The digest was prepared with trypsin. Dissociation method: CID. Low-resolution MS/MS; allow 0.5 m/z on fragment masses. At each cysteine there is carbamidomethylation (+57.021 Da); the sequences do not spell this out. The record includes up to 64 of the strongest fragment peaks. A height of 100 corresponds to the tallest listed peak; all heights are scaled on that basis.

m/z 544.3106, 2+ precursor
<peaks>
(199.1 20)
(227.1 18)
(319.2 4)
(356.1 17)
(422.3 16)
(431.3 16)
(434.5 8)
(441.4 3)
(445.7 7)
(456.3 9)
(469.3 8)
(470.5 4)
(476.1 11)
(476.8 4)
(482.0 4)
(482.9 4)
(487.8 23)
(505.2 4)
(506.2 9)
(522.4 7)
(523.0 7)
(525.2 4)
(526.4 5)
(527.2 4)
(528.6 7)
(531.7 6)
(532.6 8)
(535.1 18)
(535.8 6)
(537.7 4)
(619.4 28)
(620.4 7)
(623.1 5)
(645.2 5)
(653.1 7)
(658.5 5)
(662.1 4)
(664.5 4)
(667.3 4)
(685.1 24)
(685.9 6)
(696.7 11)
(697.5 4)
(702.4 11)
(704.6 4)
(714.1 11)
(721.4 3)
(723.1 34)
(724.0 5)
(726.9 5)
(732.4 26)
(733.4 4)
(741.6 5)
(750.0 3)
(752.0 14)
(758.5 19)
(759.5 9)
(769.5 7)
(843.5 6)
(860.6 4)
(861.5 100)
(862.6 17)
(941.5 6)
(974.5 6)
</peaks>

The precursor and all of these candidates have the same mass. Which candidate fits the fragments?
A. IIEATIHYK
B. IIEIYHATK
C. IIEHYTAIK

Select B (IIEIYHATK).

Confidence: 0.99
Fragment ions: {"199.1": "a2", "227.1": "b2", "319.2": "y3", "356.1": "b3", "422.3": "y7-H2O 2+", "431.3": "y7 2+", "456.3": "y4", "469.3": "b4", "487.8": "y8 2+", "619.4": "y5", "620.4": "y5 iso1", "732.4": "y6", "733.4": "y6 iso1", "769.5": "b6", "861.5": "y7", "862.6": "y7 iso1", "941.5": "b8", "974.5": "y8"}